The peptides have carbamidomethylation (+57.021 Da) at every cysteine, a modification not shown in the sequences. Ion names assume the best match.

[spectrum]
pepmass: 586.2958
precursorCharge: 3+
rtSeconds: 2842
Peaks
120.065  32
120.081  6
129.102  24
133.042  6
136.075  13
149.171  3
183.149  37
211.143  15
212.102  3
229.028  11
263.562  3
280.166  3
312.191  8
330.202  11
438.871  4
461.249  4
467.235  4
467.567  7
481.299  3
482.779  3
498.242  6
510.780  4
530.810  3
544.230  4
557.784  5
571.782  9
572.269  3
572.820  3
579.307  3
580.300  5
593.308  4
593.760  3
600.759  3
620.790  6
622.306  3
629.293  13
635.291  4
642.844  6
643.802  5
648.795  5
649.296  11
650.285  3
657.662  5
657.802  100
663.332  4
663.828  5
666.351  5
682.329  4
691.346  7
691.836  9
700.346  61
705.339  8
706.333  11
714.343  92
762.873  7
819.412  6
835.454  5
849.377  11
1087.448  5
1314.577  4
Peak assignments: 120.065 y1, 120.081 Imm-F, 133.042 Imm-C(cam), 211.143 b2-NH3, 312.191 y3-H2O, 330.202 y3, 498.242 b8^2, 571.782 b9^2, 580.300 precursor-H2O^3, 629.293 b10^2, 648.795 b11-H2O^2, 649.296 b11-NH3^2, 657.802 b11^2, 705.339 b12-H2O^2, 714.343 b12^2, 762.873 b13^2, 819.412 b14^2, 835.454 b7, 1314.577 b11
Leading candidate: KVANREHCFDGIPIT, very strong, 99%
Mods: only the fixed ones
Elemental formula: C76H121N23O23S
Bonds covered: 8 of 14
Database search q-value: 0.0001
Protein: Coronin-2B (CORO2B, Q9UQ03)
Protein positions: 23-37
Taxon: Homo sapiens
Neutral mass: 1755.866 Da
Order not fixed by the main ion series: K1-H7

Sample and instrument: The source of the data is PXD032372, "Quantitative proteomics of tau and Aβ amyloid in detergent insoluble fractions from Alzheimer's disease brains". Taxonomy: Homo sapiens. Experimental condition: material: frontal cortex; clinical group: Alzheimer's disease. The digesting enzyme was Lys-N. Acquisition: HCD on Orbitrap Eclipse.